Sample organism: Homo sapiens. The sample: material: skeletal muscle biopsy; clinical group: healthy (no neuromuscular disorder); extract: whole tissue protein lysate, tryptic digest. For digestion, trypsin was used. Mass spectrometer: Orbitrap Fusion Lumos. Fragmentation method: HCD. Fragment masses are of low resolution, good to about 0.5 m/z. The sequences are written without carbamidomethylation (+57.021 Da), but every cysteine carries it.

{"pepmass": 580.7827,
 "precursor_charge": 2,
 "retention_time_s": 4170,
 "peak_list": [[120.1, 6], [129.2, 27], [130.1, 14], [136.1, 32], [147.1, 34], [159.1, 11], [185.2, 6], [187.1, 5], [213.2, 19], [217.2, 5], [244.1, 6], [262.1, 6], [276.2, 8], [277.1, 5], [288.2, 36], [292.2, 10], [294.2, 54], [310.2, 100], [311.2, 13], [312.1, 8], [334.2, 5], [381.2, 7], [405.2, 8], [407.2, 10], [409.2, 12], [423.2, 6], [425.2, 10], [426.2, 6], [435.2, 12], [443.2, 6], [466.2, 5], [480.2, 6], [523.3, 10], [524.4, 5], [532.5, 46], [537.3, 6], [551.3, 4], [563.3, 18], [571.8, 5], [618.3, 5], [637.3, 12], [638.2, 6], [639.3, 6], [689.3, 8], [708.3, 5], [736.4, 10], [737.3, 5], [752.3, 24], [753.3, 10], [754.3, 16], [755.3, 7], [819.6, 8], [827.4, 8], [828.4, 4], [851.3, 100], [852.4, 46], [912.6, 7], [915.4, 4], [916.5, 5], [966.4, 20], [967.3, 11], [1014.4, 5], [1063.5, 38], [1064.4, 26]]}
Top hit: PPDVGGNVDYK
Estimated confidence: almost certain
Chemical formula: C51H77N13O18
Monoisotopic mass: 1159.5510 Da
Precursor error: -0.1 ppm
Bond coverage: 8 of 10
Source protein: Myosin regulatory light chain 11 (MYL11, Q96A32)
Protein's organism: Homo sapiens
Cleavage: one end was not made by the enzyme
Order taken from the database: D3-V4, D9-Y10
Marked peaks:
851.3,y8 or b9
310.2,y2 or b3
532.5,y10^2
1063.5,y10
147.1,y1
136.1,imm Y
129.2,y1-H2O
1064.4,y10+i
752.3,y7
966.4,y9
637.3,b7
409.2,b4
967.3,y9+i
425.2,y3
407.2,y3-H2O
523.3,b6
753.3,y7+i
292.2,b3-H2O or y2-H2O
736.4,b8
381.2,a4
466.2,b5
571.8,parent-H2O^2
737.3,b8+i
708.3,a8
1014.4,b10